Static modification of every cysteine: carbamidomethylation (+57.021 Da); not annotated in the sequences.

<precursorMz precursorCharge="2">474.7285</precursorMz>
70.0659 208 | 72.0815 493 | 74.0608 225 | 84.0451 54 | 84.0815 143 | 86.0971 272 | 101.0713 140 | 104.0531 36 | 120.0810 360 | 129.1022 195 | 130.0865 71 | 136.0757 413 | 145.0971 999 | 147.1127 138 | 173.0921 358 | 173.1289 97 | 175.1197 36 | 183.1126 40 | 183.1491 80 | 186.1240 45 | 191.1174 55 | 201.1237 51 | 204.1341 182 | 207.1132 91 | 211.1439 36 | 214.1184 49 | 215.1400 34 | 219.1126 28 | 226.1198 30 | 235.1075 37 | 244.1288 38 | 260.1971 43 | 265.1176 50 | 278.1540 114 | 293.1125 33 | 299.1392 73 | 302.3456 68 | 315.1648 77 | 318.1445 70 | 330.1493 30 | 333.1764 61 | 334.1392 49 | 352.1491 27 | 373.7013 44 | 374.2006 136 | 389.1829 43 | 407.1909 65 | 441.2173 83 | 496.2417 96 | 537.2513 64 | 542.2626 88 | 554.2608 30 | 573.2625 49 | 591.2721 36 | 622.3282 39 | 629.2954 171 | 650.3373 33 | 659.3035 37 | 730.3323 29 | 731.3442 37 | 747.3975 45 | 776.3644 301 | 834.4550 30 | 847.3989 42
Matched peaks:
y1 +K	147.1127
y2 +M	278.1540
y3 +Y	441.2173
y4 +T	542.2626
y5 +S	629.2954
y6 +F	776.3644
y7 +A	847.3989
b2 +TA	173.0921
b4 +FS	407.1909
y1-H2O	129.1022
y1-NH3	130.0865
b4-H2O	389.1829
a1	74.0608
a2	145.0971
int. AF-CO	191.1174
int. FS-CO	207.1132
int. AF	219.1126
int. FS	235.1075
int. TY	265.1176
int. STY-H2O	334.1392
int. STY	352.1491
K-NH3 immonium	84.0815
M immonium	104.0531
F immonium	120.0810
Y immonium	136.0757
Possible identities: {"TAFSTYMK": 0.99}
Modified residues: none
Chemical formula: C43H65N9O13S
Bonds covered: 7 of 7
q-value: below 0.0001
Precursor neutral mass: 947.442 Da

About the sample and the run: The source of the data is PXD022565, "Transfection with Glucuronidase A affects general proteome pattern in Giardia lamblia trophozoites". Sample source (organism): Giardia duodenalis assemblage B. Sample conditions: strain: WBC6; material: trophozoites; genotype: wild type (untransfected); medium: modified TYI-S-33. Digestion: trypsin. Mass spectrometer Q Exactive HF, fragmentation HCD.